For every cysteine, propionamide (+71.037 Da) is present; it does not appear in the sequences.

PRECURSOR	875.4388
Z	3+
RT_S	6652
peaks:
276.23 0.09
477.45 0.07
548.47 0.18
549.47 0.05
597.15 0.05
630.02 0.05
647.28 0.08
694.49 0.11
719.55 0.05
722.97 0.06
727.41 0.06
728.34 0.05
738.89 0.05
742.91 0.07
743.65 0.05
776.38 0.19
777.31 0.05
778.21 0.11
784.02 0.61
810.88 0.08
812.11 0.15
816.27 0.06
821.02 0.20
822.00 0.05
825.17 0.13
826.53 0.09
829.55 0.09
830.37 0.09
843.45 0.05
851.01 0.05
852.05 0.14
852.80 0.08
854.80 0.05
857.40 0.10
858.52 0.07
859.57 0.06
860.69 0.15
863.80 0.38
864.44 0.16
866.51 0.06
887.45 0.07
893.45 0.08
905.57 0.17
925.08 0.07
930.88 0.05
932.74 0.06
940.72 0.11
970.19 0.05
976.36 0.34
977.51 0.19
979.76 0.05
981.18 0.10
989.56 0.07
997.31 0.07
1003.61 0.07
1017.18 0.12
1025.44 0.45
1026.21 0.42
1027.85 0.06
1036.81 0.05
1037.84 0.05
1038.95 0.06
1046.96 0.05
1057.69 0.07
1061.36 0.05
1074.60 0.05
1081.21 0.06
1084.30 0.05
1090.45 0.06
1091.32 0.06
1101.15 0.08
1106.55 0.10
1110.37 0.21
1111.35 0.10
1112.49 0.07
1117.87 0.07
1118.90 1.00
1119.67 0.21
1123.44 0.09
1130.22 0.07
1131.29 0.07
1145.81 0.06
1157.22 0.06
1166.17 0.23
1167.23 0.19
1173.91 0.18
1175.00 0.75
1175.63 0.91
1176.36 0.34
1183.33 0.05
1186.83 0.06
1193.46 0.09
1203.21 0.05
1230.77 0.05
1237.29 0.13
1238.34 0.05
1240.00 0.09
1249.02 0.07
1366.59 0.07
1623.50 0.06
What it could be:
1. FQLGEGIEKKQENFAEEVAAQMK: very strong, 99%
Modifications: none | Molecular formula: C115H182N30O38S | Calculated monoisotopic mass: 2623.2952 Da | Bonds covered: 18 of 22 | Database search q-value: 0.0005 | Organism: Eubacterium maltosivorans
Assignments: y20++ 1118.90; y21++ 1175.00; y21+++ 784.02; y18++ 1025.44; y9 976.36; b20++ 1110.37; y9 isotope 977.51; y7 776.38; y5 548.47; b21++ 1173.91; y8 905.57; b15++ 860.69; y14++ 812.11; b14++ 825.17; y16++ 940.72; b12++ 694.49; y10-NH3 1106.55; b8-NH3 857.40; b2 276.23; y22+++ 826.53; b22++ 1240.00; y10 1123.44; b20-H2O++ 1101.15; y6 647.28; y8-H2O 887.45; b17++ 989.56; y12 1366.59; b16++ 925.08; b18++ 1038.95; b19++ 1074.60; y5 isotope 549.47; y7 isotope 777.31; b11++ 630.02

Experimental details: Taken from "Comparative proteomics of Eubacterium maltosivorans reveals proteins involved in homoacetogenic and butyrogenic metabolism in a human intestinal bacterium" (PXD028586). Organism(s): Eubacterium maltosivorans. The sample: material: cells; time: late exponential phase. The enzyme used for digestion was trypsin. The instrument was LTQ Orbitrap, and the fragmentation method was CID. Fragments were measured at unit resolution, so match them within 0.5 m/z.